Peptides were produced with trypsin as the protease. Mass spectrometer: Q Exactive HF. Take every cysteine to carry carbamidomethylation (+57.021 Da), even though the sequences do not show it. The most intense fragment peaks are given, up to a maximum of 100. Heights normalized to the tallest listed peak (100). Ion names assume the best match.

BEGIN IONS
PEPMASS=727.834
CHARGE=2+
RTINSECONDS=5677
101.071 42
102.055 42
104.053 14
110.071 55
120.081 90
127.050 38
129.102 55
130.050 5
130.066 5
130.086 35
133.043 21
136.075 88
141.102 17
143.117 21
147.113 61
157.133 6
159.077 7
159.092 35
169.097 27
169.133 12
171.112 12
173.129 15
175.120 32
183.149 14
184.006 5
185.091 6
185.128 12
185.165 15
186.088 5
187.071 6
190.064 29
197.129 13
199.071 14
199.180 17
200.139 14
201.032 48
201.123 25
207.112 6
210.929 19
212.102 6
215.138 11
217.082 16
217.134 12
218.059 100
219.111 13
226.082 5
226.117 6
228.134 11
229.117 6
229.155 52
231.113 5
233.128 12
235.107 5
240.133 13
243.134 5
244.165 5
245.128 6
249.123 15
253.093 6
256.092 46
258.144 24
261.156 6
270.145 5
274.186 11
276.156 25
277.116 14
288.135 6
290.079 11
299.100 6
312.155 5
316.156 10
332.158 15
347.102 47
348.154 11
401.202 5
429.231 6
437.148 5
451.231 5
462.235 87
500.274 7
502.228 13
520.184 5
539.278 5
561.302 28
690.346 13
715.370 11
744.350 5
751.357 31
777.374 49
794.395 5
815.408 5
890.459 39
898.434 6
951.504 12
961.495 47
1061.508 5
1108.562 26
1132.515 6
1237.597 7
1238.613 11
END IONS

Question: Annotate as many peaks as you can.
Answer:
102.055,imm E
120.081,imm F
129.102,y1-H2O
130.086,y1-NH3
133.043,imm C(cam)
147.113,y1
159.092,imm W
190.064,a2
218.059,b2
258.144,y2-H2O
276.156,y2
347.102,b3
348.154,int(EFA)
401.202,int(ALSE)
429.231,int(LSEV)
437.148,int(CEF)
462.235,y3
502.228,int(SEVW)
561.302,y4
690.346,y5
777.374,y6
890.459,y7
961.495,y8
1108.562,y9
1237.597,y10

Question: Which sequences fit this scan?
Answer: GCEFALSEVWEK - very high